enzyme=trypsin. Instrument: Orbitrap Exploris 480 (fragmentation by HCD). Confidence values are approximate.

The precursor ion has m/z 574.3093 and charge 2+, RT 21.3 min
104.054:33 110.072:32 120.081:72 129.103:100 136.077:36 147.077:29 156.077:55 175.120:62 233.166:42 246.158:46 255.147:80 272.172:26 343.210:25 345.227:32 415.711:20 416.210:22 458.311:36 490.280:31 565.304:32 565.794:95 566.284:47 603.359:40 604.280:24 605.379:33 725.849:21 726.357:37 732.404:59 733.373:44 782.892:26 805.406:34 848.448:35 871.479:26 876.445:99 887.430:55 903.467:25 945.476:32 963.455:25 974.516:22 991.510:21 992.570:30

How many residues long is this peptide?
Number of residues: 10.

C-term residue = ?
It is arginine (R).

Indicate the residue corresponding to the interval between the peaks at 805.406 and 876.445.
A gap of 71.039 fits alanine (A), residue mass 71.037.

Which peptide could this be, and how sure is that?
AGMRELFAPR
Confidence: 99%
Other candidates: n/a

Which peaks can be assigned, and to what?
| m/z | ion |
|---|---|
| 104.054 | imm. M |
| 120.081 | imm. F |
| 175.120 | y1 |
| 255.147 | y2-NH3 |
| 272.172 | y2 |
| 343.210 | y3 |
| 416.210 | b4 |
| 490.280 | y4 |
| 565.304 | p-H2O 2+ |
| 565.794 | p-NH3 2+ |
| 603.359 | y5 |
| 732.404 | y6 |
| 805.406 | b7 |
| 848.448 | a8 |
| 871.479 | y7-NH3 |
| 876.445 | b8 |

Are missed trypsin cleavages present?
The missed-cleavage count is 1, with no cut after R4.